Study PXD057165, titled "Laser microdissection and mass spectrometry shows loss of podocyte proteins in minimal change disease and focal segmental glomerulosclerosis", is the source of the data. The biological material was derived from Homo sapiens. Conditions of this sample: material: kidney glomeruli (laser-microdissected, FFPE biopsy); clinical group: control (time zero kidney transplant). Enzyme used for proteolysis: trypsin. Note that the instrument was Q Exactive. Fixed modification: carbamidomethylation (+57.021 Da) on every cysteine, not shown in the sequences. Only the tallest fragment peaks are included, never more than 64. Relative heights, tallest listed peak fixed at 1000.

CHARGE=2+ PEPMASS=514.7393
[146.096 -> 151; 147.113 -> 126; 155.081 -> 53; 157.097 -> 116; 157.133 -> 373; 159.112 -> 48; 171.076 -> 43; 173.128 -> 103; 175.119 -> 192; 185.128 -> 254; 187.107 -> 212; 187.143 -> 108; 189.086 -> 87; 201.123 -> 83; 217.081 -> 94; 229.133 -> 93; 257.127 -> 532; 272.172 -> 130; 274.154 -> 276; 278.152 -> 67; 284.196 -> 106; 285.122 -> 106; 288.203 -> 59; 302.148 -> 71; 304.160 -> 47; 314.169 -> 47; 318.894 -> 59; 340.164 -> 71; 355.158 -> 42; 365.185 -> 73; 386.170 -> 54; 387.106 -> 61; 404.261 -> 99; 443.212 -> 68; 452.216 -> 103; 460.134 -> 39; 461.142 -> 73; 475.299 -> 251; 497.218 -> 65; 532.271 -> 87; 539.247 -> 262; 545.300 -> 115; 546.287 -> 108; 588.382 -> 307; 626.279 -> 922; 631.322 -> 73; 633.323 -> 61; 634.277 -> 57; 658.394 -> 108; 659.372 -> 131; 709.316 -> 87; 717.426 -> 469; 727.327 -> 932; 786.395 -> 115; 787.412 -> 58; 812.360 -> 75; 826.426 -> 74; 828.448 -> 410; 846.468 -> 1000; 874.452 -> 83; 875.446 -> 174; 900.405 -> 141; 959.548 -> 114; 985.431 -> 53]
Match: [Delta:H(2)C(2)]-QFTSSSSMK [50%]
Interpreted peaks:
147.113	y1
155.081	b1
274.154	a2
278.152	y2
285.122	b2-NH3
302.148	b2
355.158	y7-H2O²⁺
365.185	y3
386.170	b3-NH3
452.216	y4
539.247	y5
626.279	y6
709.316	y7-H2O
727.327	y7